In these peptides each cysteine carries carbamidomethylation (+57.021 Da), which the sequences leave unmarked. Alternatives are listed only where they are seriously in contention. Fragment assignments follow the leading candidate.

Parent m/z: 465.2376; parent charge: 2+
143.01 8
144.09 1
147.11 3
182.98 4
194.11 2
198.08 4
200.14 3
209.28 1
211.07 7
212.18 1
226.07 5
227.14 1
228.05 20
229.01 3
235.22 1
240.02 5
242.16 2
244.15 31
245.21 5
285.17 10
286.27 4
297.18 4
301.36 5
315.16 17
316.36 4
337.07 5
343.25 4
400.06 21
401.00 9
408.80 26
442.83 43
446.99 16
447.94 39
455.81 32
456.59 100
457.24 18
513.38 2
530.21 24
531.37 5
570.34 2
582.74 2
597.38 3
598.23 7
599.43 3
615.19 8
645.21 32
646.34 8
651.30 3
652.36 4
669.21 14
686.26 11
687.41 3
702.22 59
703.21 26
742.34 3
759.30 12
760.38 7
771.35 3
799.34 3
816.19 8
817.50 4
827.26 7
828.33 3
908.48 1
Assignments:
y1	147.11
y2	244.15
y3	315.16
y6	645.21
y7	702.22
b2	228.05
b3	285.17
b6	615.19
b7	686.26
y2-H2O	226.07
y3-H2O	297.18
b2-NH3	211.07
b6-NH3	598.23
b7-NH3	669.21
a2	200.14
parent-H2O 2+	456.59
b6-NH3 13C	599.43
y6 13C	646.34
b7 13C	687.41
y7 13C	703.21
Ranked matches: {"NLGNESAPK": 0.98}
Modifications: none; Molecular formula: C38H64N12O15; Calculated monoisotopic mass: 928.4614 Da; Precursor mass error: -0.8 ppm; Matched intensity: 50%; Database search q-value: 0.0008; Protein match: Olfactory receptor (Or2p2, Q8VFG4); Position in protein: 2-10

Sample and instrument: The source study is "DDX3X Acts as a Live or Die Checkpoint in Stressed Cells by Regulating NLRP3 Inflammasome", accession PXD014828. Origin (species): Mus musculus. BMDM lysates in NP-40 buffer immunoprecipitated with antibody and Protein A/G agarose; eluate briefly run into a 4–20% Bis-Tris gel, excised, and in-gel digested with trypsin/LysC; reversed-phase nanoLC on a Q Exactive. Recorded for this sample: material: bone marrow-derived macrophages; extract: antibody immunoprecipitate, in-gel trypsin/LysC digest. Enzyme: trypsin. The peptides were measured on Q Exactive. MS2 resolution: low (0.5 m/z tolerance).